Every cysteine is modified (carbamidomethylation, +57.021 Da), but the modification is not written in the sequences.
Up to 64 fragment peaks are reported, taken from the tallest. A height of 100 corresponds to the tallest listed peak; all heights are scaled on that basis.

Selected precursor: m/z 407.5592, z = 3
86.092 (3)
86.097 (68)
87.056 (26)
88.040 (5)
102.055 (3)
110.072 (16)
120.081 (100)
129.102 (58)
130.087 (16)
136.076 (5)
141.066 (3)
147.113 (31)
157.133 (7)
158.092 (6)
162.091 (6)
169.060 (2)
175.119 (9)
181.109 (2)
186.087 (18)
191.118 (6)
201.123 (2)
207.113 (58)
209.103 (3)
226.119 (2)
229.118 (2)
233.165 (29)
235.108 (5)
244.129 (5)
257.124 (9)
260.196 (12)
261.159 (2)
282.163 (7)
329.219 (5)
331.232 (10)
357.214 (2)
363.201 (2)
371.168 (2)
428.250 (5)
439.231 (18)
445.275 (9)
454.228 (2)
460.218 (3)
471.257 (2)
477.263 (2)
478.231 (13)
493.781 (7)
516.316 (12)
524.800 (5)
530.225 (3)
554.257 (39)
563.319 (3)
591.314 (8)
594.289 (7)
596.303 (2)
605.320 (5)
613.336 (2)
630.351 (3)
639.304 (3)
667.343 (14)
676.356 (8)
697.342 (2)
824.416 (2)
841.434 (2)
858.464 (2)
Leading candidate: SFKDLNANAIK
Estimated confidence: high, 99%
Explained intensity: 70%
Cleavages seen: 9 of 10
Organism: Caulobacter vibrioides
Precursor neutral mass: 1219.656 Da
Residues the ladder does not order: S1-F2
Explained peaks:
* 120.081 = imm F
* 86.097 = imm L/I
* 129.102 = y1-H2O+
* 207.113 = a2+
* 147.113 = y1+
* 87.056 = imm N
* 186.087 = NA internal
* 130.087 = y1-NH3+
* 478.231 = b4+
* 516.316 = y5+
* 260.196 = y2+
* 331.232 = y3+
* 445.275 = y4+
* 257.124 = ANA internal
* 591.314 = b5+
* 493.781 = y9++
* 158.092 = NA-CO internal
* 428.250 = y4-NH3+
* 235.108 = b2+
* 244.129 = KD internal
* 88.040 = imm D
* 460.218 = b4-H2O+
* 563.319 = a5+
* 630.351 = y6+
* 471.257 = KDLN internal
* 357.214 = KDL internal
* 858.464 = y8+
* 841.434 = y8-NH3+
* 371.168 = NANA internal
* 229.118 = DL internal
* 201.123 = DL-CO internal
* 613.336 = y6-NH3+
* 363.201 = b3+

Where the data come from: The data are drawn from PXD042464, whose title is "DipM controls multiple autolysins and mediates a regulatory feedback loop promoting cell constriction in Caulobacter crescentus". Sample source (organism): Caulobacter vibrioides. Sample details: strain: NA1000 derivative; material: cells; extract: anti-FLAG co-immunoprecipitation after formaldehyde crosslinking. Protein cleavage by trypsin. Data were collected with HCD fragmentation on Q Exactive Plus.